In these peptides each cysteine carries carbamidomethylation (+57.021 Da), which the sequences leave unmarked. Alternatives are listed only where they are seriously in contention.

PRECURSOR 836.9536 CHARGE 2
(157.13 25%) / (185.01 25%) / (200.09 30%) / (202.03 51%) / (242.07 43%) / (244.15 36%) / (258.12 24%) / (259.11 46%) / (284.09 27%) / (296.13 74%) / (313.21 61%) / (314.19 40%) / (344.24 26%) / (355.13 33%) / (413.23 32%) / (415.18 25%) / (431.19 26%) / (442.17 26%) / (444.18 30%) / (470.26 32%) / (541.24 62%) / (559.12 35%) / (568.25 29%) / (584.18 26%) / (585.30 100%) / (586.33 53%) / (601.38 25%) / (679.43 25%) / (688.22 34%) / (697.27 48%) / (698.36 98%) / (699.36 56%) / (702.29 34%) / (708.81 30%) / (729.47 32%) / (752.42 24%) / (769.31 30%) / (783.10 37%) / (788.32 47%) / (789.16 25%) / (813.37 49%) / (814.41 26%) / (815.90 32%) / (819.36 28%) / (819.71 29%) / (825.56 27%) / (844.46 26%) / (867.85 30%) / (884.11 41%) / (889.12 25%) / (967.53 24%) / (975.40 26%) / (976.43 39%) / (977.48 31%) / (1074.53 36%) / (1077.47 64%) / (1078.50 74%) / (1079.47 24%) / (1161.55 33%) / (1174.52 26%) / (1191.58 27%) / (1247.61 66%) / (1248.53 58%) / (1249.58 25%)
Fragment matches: y3+ +QQR 431.19; y5+ +PG 585.30; y6+ +I 698.36; y7+ +D 813.37; y8+ +Y 976.43; y9+ +T 1077.47; y11+ +GL 1247.61; b2+ +IA 185.01; b3+ +Q 313.21; b7+ 697.27; b9+ +YD 975.40; y3-H2O+ 413.23; y4-H2O+ 470.26; b3-NH3+ 296.13; b7-H2O+ 679.43; a2+ 157.13; y5-NH3+ or a6+ 568.25; y6+ 13C 699.36; y7+ 13C 814.41; y8+ 13C 977.48; y11+ 13C 1248.53
Sequence: IAQLGLTYDIPGQQR, probability 0.99
PTMs: none
Chemical formula: C74H121N21O23
Theoretical neutral mass: 1671.8944 Da
Precursor error: -1.1 ppm
Intensity explained: 41%
Bonds covered: 9 of 14
From protein: von Willebrand factor, type A (Tery_3334, Q10Z87)
Residues: 299-313
Species: Trichodesmium erythraeum
Measured neutral mass: 1671.893 Da
Order taken from the database: I1-A2, G5-L6, P11-G12, Q13-R15

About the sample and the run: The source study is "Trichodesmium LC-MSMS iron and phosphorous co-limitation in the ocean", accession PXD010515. Taxonomy: Trichodesmium erythraeum IMS101. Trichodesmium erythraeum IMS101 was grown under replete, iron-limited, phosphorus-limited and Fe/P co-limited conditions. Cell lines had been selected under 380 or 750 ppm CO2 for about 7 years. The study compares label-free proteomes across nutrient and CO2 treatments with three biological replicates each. Sample details: strain: IMS101. For digestion, trypsin was used. The data come from Orbitrap Fusion. MS2 resolution: low (0.5 m/z tolerance).